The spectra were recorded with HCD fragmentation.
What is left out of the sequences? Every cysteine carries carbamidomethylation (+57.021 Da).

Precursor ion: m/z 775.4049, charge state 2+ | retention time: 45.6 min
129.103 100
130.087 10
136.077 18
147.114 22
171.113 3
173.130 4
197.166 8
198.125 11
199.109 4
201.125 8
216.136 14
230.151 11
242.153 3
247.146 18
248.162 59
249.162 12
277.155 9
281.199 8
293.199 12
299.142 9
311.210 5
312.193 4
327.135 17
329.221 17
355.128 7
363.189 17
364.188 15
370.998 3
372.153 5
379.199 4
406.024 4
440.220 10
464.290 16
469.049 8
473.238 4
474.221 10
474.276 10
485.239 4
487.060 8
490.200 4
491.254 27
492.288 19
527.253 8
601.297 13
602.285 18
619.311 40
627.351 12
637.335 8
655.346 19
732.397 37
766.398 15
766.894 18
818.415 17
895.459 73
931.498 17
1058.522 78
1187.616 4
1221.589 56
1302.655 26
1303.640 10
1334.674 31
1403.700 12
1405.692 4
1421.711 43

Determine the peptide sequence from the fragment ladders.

The precursor, m/z 775.4049 with charge state 2+, has neutral mass 1548.795 Da.

From a start of water plus a proton (19.018), the y ions read from the C-terminal end:
y1 147.114: +128.096 = K
y2 248.162: +101.048 = T
y3 363.189: +115.027 = D
y4 491.254: +128.065 = Q
y5 619.311: +128.057 = Q
y6 732.397: +113.086 = L/I
y7 895.459: +163.062 = Y
y8 1058.522: +163.063 = Y
y9 1221.589: +163.067 = Y
y10 1334.674: +113.085 = L/I
y11 1421.711: +87.037 = S
What remains between the final y ion and the whole peptide (MH+)? 128.09 = K

b series (read from the N-terminus; start 1.007, a proton):
b2 216.136: +215.129 = a gap consistent with K + S
b3 329.221: +113.085 = L/I
b4 492.288: +163.067 = Y
b5 655.346: +163.058 = Y
b6 818.415: +163.069 = Y
b7 931.498: +113.083 = L/I
b9 1187.616: +256.118 = perhaps Q + Q
b10 1302.655: +115.039 = D
b11 1403.700: +101.045 = T
Subtract the last b ion from the whole peptide (MH+, less water): 128.09 = K

The matched sequence, KSLYYYIQQDTK, has a theoretical mass of 1548.782 Da. Note that the steps do not separate L from I.

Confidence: near certain
Identified fragments:
147.114,y1
248.162,y2
363.189,y3
491.254,y4
619.311,y5
732.397,y6
895.459,y7
1058.522,y8
1221.589,y9
1334.674,y10
1421.711,y11
216.136,b2
329.221,b3
492.288,b4
655.346,b5
818.415,b6
931.498,b7
1187.616,b9
1302.655,b10
1403.700,b11
129.103,y1-H2O
130.087,y1-NH3
230.151,y2-H2O
473.238,y4-H2O
474.221,y4-NH3
601.297,y5-H2O
602.285,y5-NH3
198.125,b2-H2O
199.109,b2-NH3
311.210,b3-H2O
312.193,b3-NH3
474.276,b4-H2O
637.335,b5-H2O
464.290,a4
627.351,a5
766.398,precursor-H2O²⁺
766.894,precursor-NH3²⁺
173.130,internal SL-CO
201.125,internal SL
242.153,internal IQ
249.162,internal LY-CO
277.155,internal LY
299.142,internal YY-CO
327.135,internal YY
364.188,internal SLY
372.153,internal QQD
440.220,internal LYY
485.239,internal IQQD
490.200,internal YYY
527.253,internal SLYY
136.077,immonium Y